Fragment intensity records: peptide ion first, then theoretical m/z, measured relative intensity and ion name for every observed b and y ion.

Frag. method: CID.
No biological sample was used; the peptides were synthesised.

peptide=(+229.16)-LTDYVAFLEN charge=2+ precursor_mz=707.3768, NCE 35
262.1034:15 (y(2))
375.1874:27 (y(3))
522.2559:21 (y(4))
559.3289:4 (b(3))
593.2930:35 (y(5))
692.3614:10 (y(6))
722.3922:10 (b(4))
821.4606:48 (b(5))
892.4977:77 (b(6))
1039.5662:100 (b(7))
1152.6503:54 (b(8))
1281.6929:6 (b(9))

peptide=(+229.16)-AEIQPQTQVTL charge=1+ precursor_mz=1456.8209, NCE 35
430.2499:12 (b(2))
543.3340:16 (b(3))
561.3243:5 (y(5))
671.3926:100 (b(4))
768.4453:5 (b(5))
786.4356:17 (y(7))
896.5039:18 (b(6))
914.4942:3 (y(8))
997.5516:12 (b(7))
1125.6101:27 (b(8))
1156.6208:13 (y(10))
1224.6786:32 (b(9))
1325.7262:10 (b(10))

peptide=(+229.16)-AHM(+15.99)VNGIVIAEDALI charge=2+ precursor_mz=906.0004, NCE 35
438.2662:1 (b(2))
484.7629:5 (b(7)++)
534.2971:13 (b(8)++)
585.3016:2 (b(3))
590.8391:12 (b(9)++)
626.3577:10 (b(10)++)
684.3701:3 (b(4))
690.8790:10 (b(11)++)
744.4138:1 (y(7))
748.3925:60 (b(12)++)
783.9110:100 (b(13)++)
798.4130:2 (b(5))
840.4531:31 (b(14)++)
843.4822:1 (y(8))
968.5185:5 (b(7))
1067.5869:7 (b(8))
1180.6710:8 (b(9))
1226.6991:2 (y(12))
1251.7081:3 (b(10))